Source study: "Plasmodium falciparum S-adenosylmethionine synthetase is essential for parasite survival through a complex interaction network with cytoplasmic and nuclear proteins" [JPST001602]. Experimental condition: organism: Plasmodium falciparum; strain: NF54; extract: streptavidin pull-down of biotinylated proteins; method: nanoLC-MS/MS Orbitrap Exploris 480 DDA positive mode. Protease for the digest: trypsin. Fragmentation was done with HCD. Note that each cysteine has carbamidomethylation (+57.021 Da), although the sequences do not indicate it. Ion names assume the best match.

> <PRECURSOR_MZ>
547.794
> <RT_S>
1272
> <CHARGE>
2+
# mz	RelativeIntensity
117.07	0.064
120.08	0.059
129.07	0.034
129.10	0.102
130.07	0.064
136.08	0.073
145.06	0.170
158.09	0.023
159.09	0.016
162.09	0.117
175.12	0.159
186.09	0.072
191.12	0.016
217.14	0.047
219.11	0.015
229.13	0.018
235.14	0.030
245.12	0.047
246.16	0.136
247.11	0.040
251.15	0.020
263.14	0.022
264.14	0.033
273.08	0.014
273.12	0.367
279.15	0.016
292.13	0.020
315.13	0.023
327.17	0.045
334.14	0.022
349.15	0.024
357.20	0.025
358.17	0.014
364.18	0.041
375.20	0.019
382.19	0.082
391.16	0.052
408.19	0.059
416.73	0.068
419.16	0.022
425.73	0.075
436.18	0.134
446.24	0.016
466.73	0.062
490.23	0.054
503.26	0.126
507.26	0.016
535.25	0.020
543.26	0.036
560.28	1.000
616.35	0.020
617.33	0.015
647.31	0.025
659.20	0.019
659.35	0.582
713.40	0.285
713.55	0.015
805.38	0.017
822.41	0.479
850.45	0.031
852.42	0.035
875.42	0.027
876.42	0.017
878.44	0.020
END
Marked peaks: 175.12 = y1 +R, 616.35 = y5, 713.40 = y6 +P, 357.20 = y6++, 850.45 = y7 +H, 425.73 = y7++, 382.19 = b3 +MIH, 158.09 = y1-NH3, 273.12 = y2-NH3, 416.73 = y7-H2O++, 364.18 = b3-H2O, 217.14 = a2
Top hit: MIHPNIVDR (highly likely, 90%)
PTMs: none | Formula: C47H79N15O13S | Calculated mass: 1093.5702 Da | Backbone bonds with an ion: 4 of 8
Probably mixed in: FADLSEAANR/2 at m/z 547.27, with 219.11 = b2, 334.14 = b3, 560.28 = y5, 647.31 = y6, 875.42 = y8